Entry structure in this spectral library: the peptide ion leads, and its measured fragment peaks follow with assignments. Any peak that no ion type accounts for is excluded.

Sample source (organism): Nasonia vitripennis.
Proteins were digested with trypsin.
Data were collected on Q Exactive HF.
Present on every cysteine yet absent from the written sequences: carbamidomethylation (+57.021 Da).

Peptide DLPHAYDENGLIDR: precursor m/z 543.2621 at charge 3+
136.075,32% "immonium Y"
175.118,48% "y1"
201.123,100% "a2"
229.118,25% "b2"
290.144,17% "y2"
306.157,13% "internal PHA"
403.228,75% "y3"
516.309,13% "y4"
534.265,5% "b5"
573.332,23% "y5"
584.240,11% "internal PHAYD"
687.368,9% "y6"
691.819,5% "y12-NH3++"
812.348,9% "b7"
941.403,5% "b8"
1112.444,7% "b10"
Assignment confidence: secure, 99%

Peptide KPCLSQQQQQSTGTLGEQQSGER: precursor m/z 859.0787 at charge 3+
226.152,5% "b2"
257.124,6% "internal QQ"
361.183,5% "y3"
448.214,13% "y4"
477.229,5% "b8-NH3++"
485.736,7% "b8++"
499.265,7% "b4"
549.764,14% "b9++"
576.269,5% "y5"
613.793,5% "b10++"
614.296,5% "b10++ 13C"
704.326,23% "y6"
714.349,14% "b6"
777.871,5% "b14-H2O++"
833.376,8% "y7"
834.392,6% "b15-H2O++"
843.418,8% "b15++"
890.395,100% "y8"
970.481,25% "b8"
1003.477,30% "y9"
1081.495,5% "b9-NH3"
1098.521,19% "b9"
1104.515,16% "y10"
1143.520,7% "y11-H2O"
1161.547,43% "y11"
1226.566,6% "b10"
1262.582,23% "y12"
1313.605,5% "b11"
1314.600,7% "b11 13C"
1331.629,6% "y13-H2O"
1349.631,41% "y13"
1477.677,7% "y14"
Assignment confidence: secure, 99%

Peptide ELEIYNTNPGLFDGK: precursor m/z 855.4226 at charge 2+
120.081,13% "immonium F"
129.102,16% "y1-H2O"
130.086,7% "y1-NH3"
136.076,20% "immonium Y"
147.112,8% "y1"
204.134,14% "y2"
212.103,3% "internal NP"
215.139,46% "a2"
216.097,3% "internal NT"
225.123,31% "b2-H2O"
243.133,39% "b2"
268.165,3% "internal PGL"
278.113,6% "internal YN"
319.162,13% "y3"
354.166,31% "b3-H2O"
372.176,53% "b3"
466.229,27% "y4"
467.249,14% "b4-H2O"
485.257,8% "b4"
530.260,16% "internal PGLFD"
579.308,7% "y5"
636.328,7% "y6"
715.374,11% "y7-H2O"
733.387,100% "y7"
830.402,3% "y8-NH3"
846.390,3% "b7-NH3"
847.433,19% "y8"
948.476,20% "y9"
1044.503,3% "y10-H2O"
1045.490,8% "y10-NH3"
1062.517,35% "y10"
1208.567,10% "y11-NH3"
1225.586,54% "y11"
1338.677,13% "y12"
1467.697,3% "y13"
Assignment confidence: secure, 99%